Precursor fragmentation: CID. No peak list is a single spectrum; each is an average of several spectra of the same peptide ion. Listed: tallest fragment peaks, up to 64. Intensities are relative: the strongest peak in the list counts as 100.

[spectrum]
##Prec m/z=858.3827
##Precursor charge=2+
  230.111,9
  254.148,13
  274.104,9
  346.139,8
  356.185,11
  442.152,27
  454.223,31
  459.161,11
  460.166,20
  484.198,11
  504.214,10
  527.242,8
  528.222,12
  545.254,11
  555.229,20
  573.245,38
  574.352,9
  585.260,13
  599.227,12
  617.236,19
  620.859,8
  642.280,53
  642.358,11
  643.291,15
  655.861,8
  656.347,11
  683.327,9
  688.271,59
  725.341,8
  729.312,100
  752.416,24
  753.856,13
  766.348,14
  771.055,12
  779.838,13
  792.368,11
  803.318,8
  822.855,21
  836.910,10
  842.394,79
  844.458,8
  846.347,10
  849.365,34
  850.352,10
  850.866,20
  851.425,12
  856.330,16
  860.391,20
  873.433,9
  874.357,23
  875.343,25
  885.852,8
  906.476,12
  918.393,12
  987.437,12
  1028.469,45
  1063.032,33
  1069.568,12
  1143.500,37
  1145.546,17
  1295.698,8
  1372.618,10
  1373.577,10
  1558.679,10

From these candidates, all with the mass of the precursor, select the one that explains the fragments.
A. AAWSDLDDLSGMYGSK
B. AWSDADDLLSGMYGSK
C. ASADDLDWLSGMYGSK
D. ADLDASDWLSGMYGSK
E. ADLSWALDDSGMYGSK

Which one? C, ASADDLDWLSGMYGSK. b and y ions matched in the spectrum: 8 for A, 9 for B, 14 for C, 12 for D and 8 for E.

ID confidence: firm, 99%
Matched peaks:
m/z 230.111: b3
m/z 274.104: internal-SAD
m/z 442.152: b5-H2O
m/z 454.223: y4
m/z 459.161: internal-DDLD
m/z 460.166: b5
m/z 545.254: a6
m/z 555.229: b6-H2O
m/z 573.245: b6
m/z 585.260: y5
m/z 642.280: y6
m/z 643.291: y6 13C
m/z 688.271: b7
m/z 729.312: y7
m/z 822.855: y15²⁺
m/z 842.394: y8
m/z 846.347: a8
m/z 849.365: precursor-H2O²⁺
m/z 856.330: b8-H2O
m/z 874.357: b8
m/z 987.437: b9
m/z 1028.469: y9
m/z 1143.500: y10